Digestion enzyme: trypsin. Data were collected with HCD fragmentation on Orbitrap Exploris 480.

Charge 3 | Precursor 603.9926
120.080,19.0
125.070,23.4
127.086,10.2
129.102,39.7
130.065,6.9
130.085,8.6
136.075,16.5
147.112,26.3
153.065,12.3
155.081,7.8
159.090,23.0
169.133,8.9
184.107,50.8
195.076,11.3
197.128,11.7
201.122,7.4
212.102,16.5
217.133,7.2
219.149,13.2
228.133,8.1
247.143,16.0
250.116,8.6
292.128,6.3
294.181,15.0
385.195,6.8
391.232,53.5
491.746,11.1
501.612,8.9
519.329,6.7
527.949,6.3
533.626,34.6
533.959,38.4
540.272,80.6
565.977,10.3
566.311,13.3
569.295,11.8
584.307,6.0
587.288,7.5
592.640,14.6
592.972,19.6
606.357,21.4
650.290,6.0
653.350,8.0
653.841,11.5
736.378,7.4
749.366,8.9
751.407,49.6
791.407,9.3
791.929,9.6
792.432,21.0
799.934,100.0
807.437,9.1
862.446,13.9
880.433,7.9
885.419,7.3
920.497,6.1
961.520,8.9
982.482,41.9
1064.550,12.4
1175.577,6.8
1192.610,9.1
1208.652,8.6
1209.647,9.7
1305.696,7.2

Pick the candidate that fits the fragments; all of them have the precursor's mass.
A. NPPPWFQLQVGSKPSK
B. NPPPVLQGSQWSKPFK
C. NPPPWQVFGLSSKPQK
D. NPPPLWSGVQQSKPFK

Answer B: NPPPVLQGSQWSKPFK. Matching the b and y ions to the spectrum gives 4 for A, 14 for B, 5 for C and 8 for D.

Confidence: 0.99
What each peak is:
immonium F: 120.080
y1-H2O: 129.102
y1-NH3: 130.085
y1: 147.112
immonium W: 159.090
internal-PV-CO: 169.133
a2: 184.107
b2-NH3: 195.076
internal-PV: 197.128
b2: 212.102
b3-NH3: 292.128
y2: 294.181
y3: 391.232
y4: 519.329
y14+++: 533.626
y14+++ 13C: 533.959
y15+++: 565.977
y15+++ 13C: 566.311
y5: 606.357
y11++: 653.350
y13++: 751.407
y6: 792.432
y14++: 799.934
y7: 920.497
y9: 1064.550
y10-NH3: 1175.577
y10: 1192.610
y11: 1305.696